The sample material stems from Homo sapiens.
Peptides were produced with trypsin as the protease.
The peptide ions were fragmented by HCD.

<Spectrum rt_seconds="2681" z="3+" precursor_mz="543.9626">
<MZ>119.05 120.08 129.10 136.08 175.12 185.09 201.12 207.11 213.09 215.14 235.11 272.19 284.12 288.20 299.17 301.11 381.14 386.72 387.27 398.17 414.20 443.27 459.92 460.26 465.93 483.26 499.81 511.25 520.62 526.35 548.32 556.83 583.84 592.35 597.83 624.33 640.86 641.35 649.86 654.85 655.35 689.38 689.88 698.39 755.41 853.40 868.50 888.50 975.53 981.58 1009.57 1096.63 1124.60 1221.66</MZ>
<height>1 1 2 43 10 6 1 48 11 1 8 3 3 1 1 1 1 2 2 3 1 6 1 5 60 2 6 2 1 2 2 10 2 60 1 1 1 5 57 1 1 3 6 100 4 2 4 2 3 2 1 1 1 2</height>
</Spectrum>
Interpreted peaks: y1+ = 175.12, y2+ = 288.20, y3+ = 387.27, y4++ = 272.19, y6++ = 386.72, y7++ = 443.27, y8++ = 499.81, y9++ = 556.83, y10++ = 592.35, y11++ = 649.86, y12++ = 698.39, y12+++ = 465.93, b2+ = 235.11, y4-NH3+ = 526.35, y6-NH3+ = 755.41, y7-NH3+ = 868.50, y8-NH3+ = 981.58, y9-NH3++ = 548.32, y10-NH3++ = 583.84, y11-H2O++ = 640.86, y11-NH3++ = 641.35, y12-H2O++ = 689.38, y12-NH3++ = 689.88, a2+ = 207.11, int(PD-CO) = 185.09, int(PD) = 213.09, int(PDA) = 284.12, int(ANL) = 299.17, int(DAN) = 301.11, int(PDAN) = 398.17, int(DANL) = 414.20, int(PDANL) = 511.25, int(PDANLL) = 624.33, imm(Y) = 136.08
Peptide matches:
1) AYPDANLLNDRVLR, 99%
Modifications: none
Precursor mass error: +1.5 ppm
Intensity explained: 93%
From protein: G1/S-specific cyclin-D1 (CCND1, P24385)
Protein's organism: Homo sapiens
Measured neutral mass: 1628.866 Da
Stretches of unproven order: A1-Y2, N9-D10